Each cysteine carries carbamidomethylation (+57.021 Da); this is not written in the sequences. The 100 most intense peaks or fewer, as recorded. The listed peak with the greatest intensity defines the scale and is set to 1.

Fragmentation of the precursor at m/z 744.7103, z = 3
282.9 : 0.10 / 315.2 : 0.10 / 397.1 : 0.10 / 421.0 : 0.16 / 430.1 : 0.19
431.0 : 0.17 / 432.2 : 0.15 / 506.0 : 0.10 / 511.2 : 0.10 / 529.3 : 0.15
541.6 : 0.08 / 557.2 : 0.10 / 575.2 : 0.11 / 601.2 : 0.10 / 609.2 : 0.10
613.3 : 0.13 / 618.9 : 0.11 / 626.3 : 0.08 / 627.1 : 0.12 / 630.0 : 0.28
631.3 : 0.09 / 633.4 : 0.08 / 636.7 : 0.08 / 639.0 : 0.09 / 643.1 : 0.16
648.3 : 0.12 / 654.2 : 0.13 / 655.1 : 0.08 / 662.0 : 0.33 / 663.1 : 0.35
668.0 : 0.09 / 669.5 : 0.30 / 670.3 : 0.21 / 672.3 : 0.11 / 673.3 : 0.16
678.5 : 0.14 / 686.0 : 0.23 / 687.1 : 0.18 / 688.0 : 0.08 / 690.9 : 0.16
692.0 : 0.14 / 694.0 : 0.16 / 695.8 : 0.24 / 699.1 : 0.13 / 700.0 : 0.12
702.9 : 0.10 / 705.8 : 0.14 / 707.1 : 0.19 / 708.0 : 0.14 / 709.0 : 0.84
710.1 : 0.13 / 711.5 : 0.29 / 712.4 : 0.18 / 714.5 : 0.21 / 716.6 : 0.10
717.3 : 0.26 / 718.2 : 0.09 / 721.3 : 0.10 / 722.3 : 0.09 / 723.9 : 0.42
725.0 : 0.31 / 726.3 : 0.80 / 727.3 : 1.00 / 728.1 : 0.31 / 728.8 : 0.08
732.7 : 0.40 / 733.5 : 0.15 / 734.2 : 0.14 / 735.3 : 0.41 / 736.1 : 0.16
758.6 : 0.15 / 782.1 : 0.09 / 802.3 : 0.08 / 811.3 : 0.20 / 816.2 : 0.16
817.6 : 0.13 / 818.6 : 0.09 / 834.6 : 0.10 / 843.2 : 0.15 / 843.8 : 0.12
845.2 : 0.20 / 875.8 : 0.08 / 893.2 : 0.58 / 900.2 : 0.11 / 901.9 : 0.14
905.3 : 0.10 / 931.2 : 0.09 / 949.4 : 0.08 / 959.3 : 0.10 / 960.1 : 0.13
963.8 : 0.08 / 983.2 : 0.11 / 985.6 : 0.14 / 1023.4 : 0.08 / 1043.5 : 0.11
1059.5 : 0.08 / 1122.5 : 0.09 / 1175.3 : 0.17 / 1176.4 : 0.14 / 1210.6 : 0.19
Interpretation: EGQPSQLAPVDFFVSTVDPAK
P(correct): 0.99
PTMs: none
Chemical formula: C101H154N24O33
Theoretical neutral mass: 2231.1110 Da
Intensity explained: 23%
Bonds covered: 10 of 20
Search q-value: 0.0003
Observed mass: 2231.109 Da
Stretches of unproven order: E1-G2, Q3-Q6, L7-A8, V10-D11, D18-K21
Peak labels: 709.0 b13++ | 893.2 b17-H2O++ | 663.1 y12++ | 711.5 y13++ | 717.3 y7 | 811.3 b8 | 430.1 y4 | 816.2 y8 | 758.6 b14++ | 529.3 y5 | 901.9 b17++ or y17-H2O++ | 613.3 y11++ or y6-NH3 | 627.1 b6 | 609.2 b6-H2O | 315.2 y3 or b3 | 718.2 y7 isotope | 1122.5 b11 | 1023.4 y19++ | 802.3 b15++

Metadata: The enzyme used for digestion was trypsin. Fragmented using CID. The fragment scans are low resolution (about ±0.5 m/z).